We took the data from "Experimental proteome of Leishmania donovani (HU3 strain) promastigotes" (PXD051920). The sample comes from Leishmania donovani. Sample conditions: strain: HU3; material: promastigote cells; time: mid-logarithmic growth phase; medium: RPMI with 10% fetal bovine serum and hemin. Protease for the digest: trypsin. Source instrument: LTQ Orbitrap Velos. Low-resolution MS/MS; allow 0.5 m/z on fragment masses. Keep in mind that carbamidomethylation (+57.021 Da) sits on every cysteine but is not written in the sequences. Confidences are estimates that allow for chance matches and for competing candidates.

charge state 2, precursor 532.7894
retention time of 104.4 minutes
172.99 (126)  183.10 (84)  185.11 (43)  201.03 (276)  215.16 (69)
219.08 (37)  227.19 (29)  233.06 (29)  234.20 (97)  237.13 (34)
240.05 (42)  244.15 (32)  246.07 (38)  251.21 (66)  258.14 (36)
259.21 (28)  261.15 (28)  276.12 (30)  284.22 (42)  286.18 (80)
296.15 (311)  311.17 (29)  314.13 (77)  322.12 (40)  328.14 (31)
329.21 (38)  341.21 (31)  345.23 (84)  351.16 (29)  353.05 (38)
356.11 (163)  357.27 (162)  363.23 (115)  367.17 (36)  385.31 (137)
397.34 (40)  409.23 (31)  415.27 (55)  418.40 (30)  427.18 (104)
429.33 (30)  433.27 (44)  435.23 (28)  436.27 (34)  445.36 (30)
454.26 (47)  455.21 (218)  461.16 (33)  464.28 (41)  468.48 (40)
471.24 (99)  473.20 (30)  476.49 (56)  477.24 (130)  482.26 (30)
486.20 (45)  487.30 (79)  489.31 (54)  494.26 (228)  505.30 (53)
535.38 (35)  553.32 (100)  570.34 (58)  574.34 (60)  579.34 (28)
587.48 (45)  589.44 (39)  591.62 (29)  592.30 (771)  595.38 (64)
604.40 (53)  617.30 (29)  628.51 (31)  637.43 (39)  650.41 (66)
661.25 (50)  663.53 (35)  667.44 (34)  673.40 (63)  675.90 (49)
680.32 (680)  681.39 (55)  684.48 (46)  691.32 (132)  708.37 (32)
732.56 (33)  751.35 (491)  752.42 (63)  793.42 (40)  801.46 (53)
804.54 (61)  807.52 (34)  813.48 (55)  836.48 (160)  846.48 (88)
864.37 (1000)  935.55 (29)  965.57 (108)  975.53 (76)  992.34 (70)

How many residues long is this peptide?
It has 10 residues.

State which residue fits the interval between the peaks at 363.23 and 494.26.
The difference is 131.03, which corresponds to methionine (M), residue mass 131.04.

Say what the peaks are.
864.37 is y8 | 680.32 is y6 | 751.35 is y7 | 296.15 is b3-H2O | 201.03 is b2 | 494.26 is y4 | 385.31 is b4 | 477.24 is y4-NH3 | 363.23 is y3 | 965.57 is y9 | 553.32 is b6-H2O | 234.20 is y2 | 846.48 is y8-H2O | 345.23 is y3-H2O | 183.10 is b2-H2O | 752.42 is y7 isotope | 681.39 is y6 isotope | 813.48 is b8-H2O | 454.26 is b5-H2O | 684.48 is b7-H2O

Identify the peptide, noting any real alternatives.
VTLASVMESK
Chance of being right: 0.99

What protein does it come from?
4-methyl-5(Beta-hydroxyethyl)-thiazole monophosphate synthesis protein, putative (CGC20_7325, A0A3Q8IHS5), residues 30 to 39.

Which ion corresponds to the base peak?
m/z 864.37 represents y8, namely the last 8 residues (LASVMESK), charge 1+.

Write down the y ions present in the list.
y2, y3, y4, y6, y7, y8 and y9.

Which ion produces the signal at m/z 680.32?
Peak m/z 680.32 -> y6: the last 6 residues (SVMESK), charge 1+.